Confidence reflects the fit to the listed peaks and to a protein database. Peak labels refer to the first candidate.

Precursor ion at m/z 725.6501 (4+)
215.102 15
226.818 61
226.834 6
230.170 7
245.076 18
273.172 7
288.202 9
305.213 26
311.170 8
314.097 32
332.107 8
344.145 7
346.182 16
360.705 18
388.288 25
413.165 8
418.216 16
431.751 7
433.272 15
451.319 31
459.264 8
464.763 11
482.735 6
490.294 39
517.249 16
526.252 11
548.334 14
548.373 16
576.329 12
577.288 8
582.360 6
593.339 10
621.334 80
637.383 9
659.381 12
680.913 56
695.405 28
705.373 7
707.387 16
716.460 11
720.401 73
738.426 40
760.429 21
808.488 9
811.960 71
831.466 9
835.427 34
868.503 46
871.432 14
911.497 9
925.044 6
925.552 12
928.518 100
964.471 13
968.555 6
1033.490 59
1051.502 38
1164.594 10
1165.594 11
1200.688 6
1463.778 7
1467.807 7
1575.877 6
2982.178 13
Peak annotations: y(3) +GNR = 346.182, y(4) +I = 459.264, y(6) +SL = 659.381, y(7) +T = 760.429, y(8) +A = 831.466, y(9) +P = 928.518, y(9)^2 = 464.763, y(10)^2 +K(tmtpro) = 680.913, y(11)^2 +D = 738.426, y(12)^2 +F = 811.960, y(13)^2 +L = 868.503, y(14)^2 +L = 925.044, y(15)^2 +S = 968.555, b(1) +(tmtpro)-Q = 433.272, b(2) +G = 490.294, b(3) +M = 621.334, b(4) +V = 720.401, b(5) +D = 835.427, b(6) +E = 964.471, b(7) +S = 1051.502, b(8) +L = 1164.594, y(9)-NH3 = 911.497, b(7)-H2O = 1033.490, a(3) = 593.339, internal VD = 215.102, internal DE = 245.076, internal DES-H2O = 314.097, internal DES = 332.107, internal VDE = 344.145, internal DK(tmtpro) = 548.334, internal FDK(tmtpro) = 695.405, internal LFDK(tmtpro) = 808.488, whole tag = 305.213, y(14)^2 13C = 925.552, b(8) 13C = 1165.594
Likeliest peptide: (tmtpro)-QGMVDESLLFDK(tmtpro)PATSLIGNR
Chance of being right: 0.99
Could also be: n/a
Modified residues: a TMTpro tag on the N-terminus and a TMTpro tag on K12
Chemical formula: C115[13C]14H213N29[15N]4O39S
Calculated monoisotopic mass: 2898.5770 Da
Bond coverage: 17 of 20
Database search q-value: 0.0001
Organism: Bdellovibrio bacteriovorus
Observed mass: 2898.571 Da
Residues whose order the peaks leave open: S16-L17, G19-R21

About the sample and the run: organism=Bdellovibrio bacteriovorus HD100. Sample conditions: strain: HD100 and K-12 MG1655; material: cell pellet; genotype: wild type; medium: Ca/HEPES buffer. The enzyme used for digestion was trypsin. Instrument | Orbitrap Fusion Lumos.